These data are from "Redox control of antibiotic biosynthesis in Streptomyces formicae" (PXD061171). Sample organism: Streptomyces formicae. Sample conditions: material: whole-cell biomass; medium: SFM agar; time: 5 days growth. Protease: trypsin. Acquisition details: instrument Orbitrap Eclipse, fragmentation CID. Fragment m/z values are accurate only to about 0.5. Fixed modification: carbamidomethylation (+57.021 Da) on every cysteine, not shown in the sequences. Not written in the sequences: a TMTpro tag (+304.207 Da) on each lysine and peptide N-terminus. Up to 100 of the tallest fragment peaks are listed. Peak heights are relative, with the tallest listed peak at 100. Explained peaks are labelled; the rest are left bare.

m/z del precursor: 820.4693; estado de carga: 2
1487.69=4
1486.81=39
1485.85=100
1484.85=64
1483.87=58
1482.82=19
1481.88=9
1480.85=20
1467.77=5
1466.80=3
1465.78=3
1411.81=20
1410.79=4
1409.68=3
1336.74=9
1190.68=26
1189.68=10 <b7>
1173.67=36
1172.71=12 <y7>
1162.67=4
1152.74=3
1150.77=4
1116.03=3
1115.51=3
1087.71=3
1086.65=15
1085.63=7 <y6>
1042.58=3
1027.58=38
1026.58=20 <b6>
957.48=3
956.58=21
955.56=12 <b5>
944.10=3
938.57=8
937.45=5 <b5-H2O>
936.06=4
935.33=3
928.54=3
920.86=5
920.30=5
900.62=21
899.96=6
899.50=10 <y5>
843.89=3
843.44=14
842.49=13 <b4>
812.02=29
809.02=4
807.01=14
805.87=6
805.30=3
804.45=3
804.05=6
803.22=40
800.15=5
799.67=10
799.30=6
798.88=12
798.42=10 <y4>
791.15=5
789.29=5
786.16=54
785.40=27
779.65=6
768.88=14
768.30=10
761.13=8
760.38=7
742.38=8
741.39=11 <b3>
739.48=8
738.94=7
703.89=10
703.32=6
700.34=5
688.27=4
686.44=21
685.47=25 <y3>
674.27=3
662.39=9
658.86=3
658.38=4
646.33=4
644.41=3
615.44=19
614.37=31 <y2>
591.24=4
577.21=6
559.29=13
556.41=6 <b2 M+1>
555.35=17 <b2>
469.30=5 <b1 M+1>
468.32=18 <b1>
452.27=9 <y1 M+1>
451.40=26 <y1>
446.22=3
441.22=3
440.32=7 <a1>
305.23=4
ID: YSWTLAYK, very strong
Mods: only the fixed ones
Molecular formula: C67[13C]14H120N12[15N]4O19
Theoretical neutral mass: 1638.9267 Da
Precursor mass error: -1.6 ppm
Intensity explained: 20%
Backbone bonds with an ion: 7 of 7
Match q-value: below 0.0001
Neutral mass: 1638.924 Da